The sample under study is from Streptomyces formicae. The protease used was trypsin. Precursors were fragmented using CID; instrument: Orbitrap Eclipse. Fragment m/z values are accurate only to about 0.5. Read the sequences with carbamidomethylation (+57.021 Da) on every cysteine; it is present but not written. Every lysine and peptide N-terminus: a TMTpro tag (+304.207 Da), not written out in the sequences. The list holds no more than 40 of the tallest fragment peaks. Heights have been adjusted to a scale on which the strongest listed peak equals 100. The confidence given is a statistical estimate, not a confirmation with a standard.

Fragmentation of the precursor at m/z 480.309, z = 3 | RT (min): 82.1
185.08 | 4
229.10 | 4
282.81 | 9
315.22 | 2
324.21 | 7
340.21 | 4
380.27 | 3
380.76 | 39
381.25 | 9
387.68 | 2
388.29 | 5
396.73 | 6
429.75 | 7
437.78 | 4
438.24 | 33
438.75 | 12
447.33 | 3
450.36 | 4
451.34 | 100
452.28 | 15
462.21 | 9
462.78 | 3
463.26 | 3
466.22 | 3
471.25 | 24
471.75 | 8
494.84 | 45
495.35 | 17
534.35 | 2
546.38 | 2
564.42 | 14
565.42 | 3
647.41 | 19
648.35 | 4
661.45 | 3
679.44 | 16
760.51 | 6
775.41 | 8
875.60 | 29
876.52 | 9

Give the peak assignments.
451.34,y1+
564.42,y2+
282.81,y2++
679.44,y3+
340.21,y3++
396.73,y4++
447.33,b2+
534.35,b3+
647.41,b4+
324.21,b4++
760.51,b5+
380.76,b5++
875.60,b6+
438.24,b6++
494.84,b7++
546.38,y2-H2O+
661.45,y3-H2O+
315.22,b4-H2O++
452.28,y1+ M+1
565.42,y2+ M+1
648.35,b4+ M+1
876.52,b6+ M+1

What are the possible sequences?
AASLLDIK [0.99]